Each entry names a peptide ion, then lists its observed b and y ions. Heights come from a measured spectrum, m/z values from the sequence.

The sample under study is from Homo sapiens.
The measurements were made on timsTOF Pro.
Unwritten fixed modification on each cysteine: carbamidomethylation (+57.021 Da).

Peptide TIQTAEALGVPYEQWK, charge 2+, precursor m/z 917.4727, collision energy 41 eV
343.1976: 1000 [b3]
515.2824: 121 [b5]
644.3250: 382 [b6]
715.3621: 685 [b7]
828.4462: 309 [b8]
850.4094: 364 [y6]
949.4778: 255 [y7]
1006.4993: 230 [y8]
1119.5834: 333 [y9]
1190.6205: 327 [y10]

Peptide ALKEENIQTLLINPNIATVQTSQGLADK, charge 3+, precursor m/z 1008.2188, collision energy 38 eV
570.8166: 692 [b10 2+]
627.3586: 168 [b11 2+]
683.9006: 1000 [b12 2+]
685.3515: 573 [b6]
740.9221: 154 [b13 2+]
771.9097: 406 [y15 2+]
819.4207: 769 [y8]
828.9312: 825 [y16 2+]
885.4733: 944 [y17 2+]
903.0120: 545 [b16 2+]
947.4792: 539 [y9]
1046.5476: 510 [y10]
1147.5953: 699 [y11]
1218.6324: 455 [y12]
1542.8123: 343 [y15]
1656.8551: 482 [y16]

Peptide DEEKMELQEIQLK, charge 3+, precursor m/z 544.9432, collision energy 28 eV
388.2554: 373 [y3]
501.3395: 824 [y4]
502.2144: 669 [b4]
630.3550: 655 [y10 2+]
630.3821: 1000 [y5]
633.2549: 408 [b5]
694.8763: 528 [y11 2+]
758.4407: 584 [y6]
762.2974: 423 [b6]
871.5247: 690 [y7]
875.3815: 591 [b7]
1000.5673: 416 [y8]
1131.6078: 338 [y9]

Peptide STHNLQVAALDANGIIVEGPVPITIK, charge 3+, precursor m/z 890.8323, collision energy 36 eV
361.2445: 639 [y3]
426.2221: 262 [b8 2+]
440.1888: 327 [b4]
477.2870: 338 [y9 2+]
518.2827: 316 [b10 2+]
526.8212: 350 [y10 2+]
553.2729: 270 [b5]
571.3813: 452 [y5]
575.7962: 475 [b11 2+]
583.3632: 445 [y11 2+]
611.3148: 297 [b12 2+]
639.9052: 354 [y12 2+]
668.4160: 399 [y13 2+]
670.4498: 232 [y6]
681.3315: 494 [b6]
696.8469: 1000 [b14 2+]
753.3890: 616 [b15 2+]
767.5026: 760 [y7]
780.3999: 312 [b7]
809.9310: 719 [b16 2+]
824.5240: 886 [y8]
851.4370: 145 [b8]
859.4652: 407 [b17 2+]
922.4741: 335 [b9]
923.9865: 449 [b18 2+]
946.0486: 251 [y19 2+]
952.4973: 376 [b19 2+]
953.5666: 528 [y9]
995.5828: 338 [y20 2+]
1035.5582: 163 [b10]
1050.5579: 631 [b21 2+]
1052.6350: 278 [y10]
1150.5851: 87 [b11]
1155.6262: 34 [b23 2+]
1165.7191: 738 [y11]
1221.6222: 243 [b12]
1335.6652: 274 [b13]
1335.8246: 34 [y13]
1392.6866: 209 [b14]
1449.8676: 384 [y14]
1505.7706: 312 [b15]

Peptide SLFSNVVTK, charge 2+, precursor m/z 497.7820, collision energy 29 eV
248.1605: 166 [y2]
347.2289: 310 [y3]
348.1918: 349 [b3]
446.2973: 245 [y4]
549.2667: 249 [b5]
560.3402: 336 [y5]
647.3723: 323 [y6]
648.3351: 240 [b6]
794.4407: 1000 [y7]
907.5247: 310 [y8]